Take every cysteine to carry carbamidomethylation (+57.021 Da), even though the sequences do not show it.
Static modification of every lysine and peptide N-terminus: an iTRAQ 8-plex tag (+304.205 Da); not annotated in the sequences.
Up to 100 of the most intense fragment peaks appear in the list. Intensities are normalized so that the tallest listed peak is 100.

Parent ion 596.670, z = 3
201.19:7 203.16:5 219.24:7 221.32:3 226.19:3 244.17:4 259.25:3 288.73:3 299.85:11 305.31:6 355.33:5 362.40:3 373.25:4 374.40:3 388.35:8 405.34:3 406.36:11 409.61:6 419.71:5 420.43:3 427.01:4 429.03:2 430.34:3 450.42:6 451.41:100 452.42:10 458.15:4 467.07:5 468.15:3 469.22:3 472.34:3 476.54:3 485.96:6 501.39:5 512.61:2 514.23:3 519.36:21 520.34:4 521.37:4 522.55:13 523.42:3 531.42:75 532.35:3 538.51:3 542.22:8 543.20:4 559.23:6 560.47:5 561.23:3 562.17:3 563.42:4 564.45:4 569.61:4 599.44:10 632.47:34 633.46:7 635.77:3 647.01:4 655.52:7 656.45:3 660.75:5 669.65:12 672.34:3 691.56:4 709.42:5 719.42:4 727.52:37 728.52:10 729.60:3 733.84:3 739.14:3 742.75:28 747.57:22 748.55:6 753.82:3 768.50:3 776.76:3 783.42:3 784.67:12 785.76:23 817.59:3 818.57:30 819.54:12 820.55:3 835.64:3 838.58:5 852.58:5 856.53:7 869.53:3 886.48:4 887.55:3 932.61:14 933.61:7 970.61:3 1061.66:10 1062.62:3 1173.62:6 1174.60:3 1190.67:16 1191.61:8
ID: TLLDANEEFK - confident, 99%
Modified residues: only the fixed ones
Molecular formula: C66[13C]14H130N18[15N]2O25
Calculated monoisotopic mass: 1786.9926 Da
Explained intensity: 59%
Bond coverage: 9 of 9
Measured neutral mass: 1786.988 Da
Peak identities: y2++ = 299.85 | b1 = 406.36 | y1 = 451.41 | y1 isotope = 452.42 | b2-H2O = 501.39 | b2 = 519.36 | b2 isotope = 520.34 | y6++ = 521.37 | b7-H2O++ = 522.55 | b7++ = 531.42 | b3 = 632.47 | b3 isotope = 633.46 | b9++ = 669.65 | y3 = 727.52 | y3 isotope = 728.52 | b4 = 747.57 | b4 isotope = 748.55 | b5 = 818.57 | b5 isotope = 819.54 | y4-H2O = 838.58 | y4 = 856.53 | b6 = 932.61 | b6 isotope = 933.61 | y5 = 970.61 | b7 = 1061.66 | b7 isotope = 1062.62 | b8 = 1190.67 | b8 isotope = 1191.61

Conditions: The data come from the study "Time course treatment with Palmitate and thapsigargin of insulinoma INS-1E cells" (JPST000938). Sample origin: Rattus rattus. Recorded for this sample: material: INS-1E insulinoma cells; strain: INS-1E. Digestion was done with trypsin. These are CID spectra acquired on LTQ Orbitrap Velos. MS2 resolution: low (0.5 m/z tolerance).